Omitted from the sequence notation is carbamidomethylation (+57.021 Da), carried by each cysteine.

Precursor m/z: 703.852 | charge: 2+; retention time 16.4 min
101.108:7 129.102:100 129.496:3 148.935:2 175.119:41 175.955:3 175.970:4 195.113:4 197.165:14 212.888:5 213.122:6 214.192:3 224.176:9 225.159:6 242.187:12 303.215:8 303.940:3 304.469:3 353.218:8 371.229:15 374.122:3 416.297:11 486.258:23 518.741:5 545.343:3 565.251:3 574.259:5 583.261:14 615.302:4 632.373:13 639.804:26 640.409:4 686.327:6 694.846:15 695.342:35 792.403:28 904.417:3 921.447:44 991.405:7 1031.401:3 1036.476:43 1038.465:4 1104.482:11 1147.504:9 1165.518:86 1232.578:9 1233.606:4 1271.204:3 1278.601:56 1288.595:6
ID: KLEDECSELKR
Confidence: 99%
Lower-ranked matches: none in contention
Chemical formula: C57H99N17O22S
Theoretical neutral mass: 1405.6871 Da
Matched intensity: 76%
Bond coverage: 10 of 10
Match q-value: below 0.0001
Protein: Myosin-7 (Myh7, Q91Z83)
Observed mass: 1405.689 Da
Peak annotations:
101.108 7 a1
129.102 100 ?
129.496 3 ?
148.935 2 ?
175.119 41 y1
175.955 3 ?
175.970 4 ?
195.113 4 ?
197.165 14 ?
212.888 5 ?
213.122 6 ?
214.192 3 a2
224.176 9 b2-H2O
225.159 6 b2-NH3
242.187 12 b2
303.215 8 y2
303.940 3 ?
304.469 3 ?
353.218 8 b3-H2O
371.229 15 b3
374.122 3 EDE internal
416.297 11 y3
486.258 23 b4
518.741 5 y8^2
545.343 3 y4
565.251 3 ?
574.259 5 y9-H2O^2
583.261 14 y9^2
615.302 4 b5
632.373 13 y5
639.804 26 y10^2
640.409 4 ?
686.327 6 ?
694.846 15 prec-H2O^2
695.342 35 prec-NH3^2
792.403 28 y6
904.417 3 y7-NH3
921.447 44 y7
991.405 7 b8
1031.401 3 ?
1036.476 43 y8
1038.465 4 ?
1104.482 11 b9
1147.504 9 y9-H2O
1165.518 86 y9
1232.578 9 b10
1233.606 4 ?
1271.204 3 ?
1278.601 56 y10
1288.595 6 ?

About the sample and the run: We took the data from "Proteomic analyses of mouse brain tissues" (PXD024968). The biological material was derived from Mus musculus. The study examines brain proteome changes in a creatine transporter (Slc6a8) knockout mouse model of creatine transporter deficiency and the effect of intranasal dodecyl creatine ester treatment. Label-free proteomics was done on cortex, hippocampus, cerebellum, brain stem and muscle from wild-type, vehicle-treated knockout and treated knockout mice (8 per group). This run set holds vehicle-treated knockout and wild-type mice. Digestion: trypsin. Fragmentation was carried out by HCD, with Q Exactive HF as the instrument.